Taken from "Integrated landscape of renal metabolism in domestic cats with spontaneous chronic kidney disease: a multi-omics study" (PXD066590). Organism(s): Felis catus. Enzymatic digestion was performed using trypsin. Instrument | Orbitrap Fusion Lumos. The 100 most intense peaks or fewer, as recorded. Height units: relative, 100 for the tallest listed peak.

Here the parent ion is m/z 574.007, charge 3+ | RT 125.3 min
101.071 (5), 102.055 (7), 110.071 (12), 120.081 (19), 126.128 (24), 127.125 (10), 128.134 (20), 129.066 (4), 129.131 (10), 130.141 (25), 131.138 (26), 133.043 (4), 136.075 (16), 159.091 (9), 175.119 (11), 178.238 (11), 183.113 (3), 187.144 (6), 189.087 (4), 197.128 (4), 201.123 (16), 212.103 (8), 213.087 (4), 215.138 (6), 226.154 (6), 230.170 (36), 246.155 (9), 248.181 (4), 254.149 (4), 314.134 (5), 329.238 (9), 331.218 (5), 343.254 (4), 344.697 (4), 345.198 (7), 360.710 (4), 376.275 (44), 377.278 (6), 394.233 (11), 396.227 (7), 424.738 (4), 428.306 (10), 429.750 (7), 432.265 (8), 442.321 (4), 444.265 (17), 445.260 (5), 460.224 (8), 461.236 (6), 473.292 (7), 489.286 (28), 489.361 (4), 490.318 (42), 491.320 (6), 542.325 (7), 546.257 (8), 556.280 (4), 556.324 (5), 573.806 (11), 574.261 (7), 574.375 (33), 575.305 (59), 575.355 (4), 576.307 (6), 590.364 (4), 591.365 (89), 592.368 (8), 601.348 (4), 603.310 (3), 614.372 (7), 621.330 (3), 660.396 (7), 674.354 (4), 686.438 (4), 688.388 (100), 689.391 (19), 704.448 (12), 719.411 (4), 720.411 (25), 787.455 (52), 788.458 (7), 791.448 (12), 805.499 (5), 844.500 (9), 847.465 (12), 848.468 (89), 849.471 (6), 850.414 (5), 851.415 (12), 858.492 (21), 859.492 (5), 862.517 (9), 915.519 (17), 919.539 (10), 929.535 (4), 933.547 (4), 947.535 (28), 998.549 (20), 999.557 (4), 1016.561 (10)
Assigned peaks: 376.275 [y1 +K(tmt)] | 490.318 [y2 +N] | 591.365 [y3 +T] | 704.448 [y4 +L] | 805.499 [y5 +T] | 862.517 [y6 +G] | 933.547 [y7 +A] | 345.198 [b1 +(tmt)-D] | 444.265 [b2 +V] | 688.388 [b4 +MI] | 787.455 [b5 +V] | 858.492 [b6 +A] | 915.519 [b7 +G] | 1016.561 [b8 +T] | 473.292 [y2-NH3] | 686.438 [y4-H2O] | 844.500 [y6-H2O] | 998.549 [b8-H2O] | 660.396 [a4] | 101.071 [internal AG-CO] | 129.066 [internal AG] | 187.144 [internal TL-CO] | 197.128 [internal TL-H2O] | 215.138 [internal TL] | 230.170 [whole tag] | 126.128 [reporter ion] | 127.125 [reporter ion] | 128.134 [reporter ion] | 129.131 [reporter ion] | 130.141 [reporter ion] | 131.138 [reporter ion] | 377.278 [y1 13C] | 491.320 [y2 13C] | 592.368 [y3 13C] | 689.391 [b4 13C] | 788.458 [b5 13C] | 859.492 [b6 13C] | 999.557 [b8-H2O 13C]
Plausible peptides:
- (tmt)-DVMIVAGTLTNK(tmt) (99%)
Theoretical neutral mass: 1719.0006 Da
Matched intensity: 52%
Backbone bonds with an ion: 10 of 11
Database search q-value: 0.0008
Taxon: Felis catus
Precursor neutral mass: 1718.999 Da
Specificity: one end was not made by the enzyme